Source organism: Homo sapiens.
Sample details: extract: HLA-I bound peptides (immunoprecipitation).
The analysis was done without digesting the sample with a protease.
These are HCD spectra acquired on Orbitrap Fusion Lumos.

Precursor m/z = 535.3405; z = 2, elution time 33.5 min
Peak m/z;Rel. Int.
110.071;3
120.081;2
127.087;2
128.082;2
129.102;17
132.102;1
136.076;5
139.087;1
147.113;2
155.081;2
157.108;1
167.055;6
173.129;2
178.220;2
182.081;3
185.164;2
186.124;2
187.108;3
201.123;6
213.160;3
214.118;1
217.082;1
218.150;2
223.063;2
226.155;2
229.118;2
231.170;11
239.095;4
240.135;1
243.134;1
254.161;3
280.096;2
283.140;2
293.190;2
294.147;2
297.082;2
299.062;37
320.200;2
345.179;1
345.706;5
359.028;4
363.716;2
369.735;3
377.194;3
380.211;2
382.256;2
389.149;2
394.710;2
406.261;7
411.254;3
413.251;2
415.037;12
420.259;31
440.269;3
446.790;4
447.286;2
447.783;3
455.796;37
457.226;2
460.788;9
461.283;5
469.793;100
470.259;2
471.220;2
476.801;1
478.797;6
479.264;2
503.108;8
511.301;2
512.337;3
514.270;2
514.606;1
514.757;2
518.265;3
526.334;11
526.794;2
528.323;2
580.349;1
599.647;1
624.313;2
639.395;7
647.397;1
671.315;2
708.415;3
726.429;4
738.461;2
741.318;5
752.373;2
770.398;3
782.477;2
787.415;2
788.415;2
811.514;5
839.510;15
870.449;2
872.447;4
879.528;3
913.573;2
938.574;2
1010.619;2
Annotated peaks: 132.10: y1 | 231.17: y2 | 913.57: y8 | 254.16: b2 | 382.26: b3 | 511.30: b4 | 639.40: b5 | 320.20: b5(2+) | 726.43: b6 | 363.72: b6(2+) | 839.51: b7 | 420.26: b7(2+) | 938.57: b8 | 469.79: b8(2+) | 213.16: y2-H2O | 708.42: b6-H2O | 411.25: b7-H2O(2+) | 460.79: b8-H2O(2+) | 461.28: b8-NH3(2+) | 811.51: a7 | 526.33: precursor-H2O(2+) | 173.13: int. SL-CO | 201.12: int. SL | 226.16: int. PK | 345.18: int. EKS
Top candidate: RPKEKSLVL (prob. 99%)
Monoisotopic mass: 1068.6655 Da
Precursor mass error: +0.9 ppm
Intensity explained: 46%
Bonds covered: 8 of 8
From protein: Interferon regulatory factor 7 (IRF7, Q92985)
Residues: 442-450
Species: Homo sapiens
Measured neutral mass: 1068.666 Da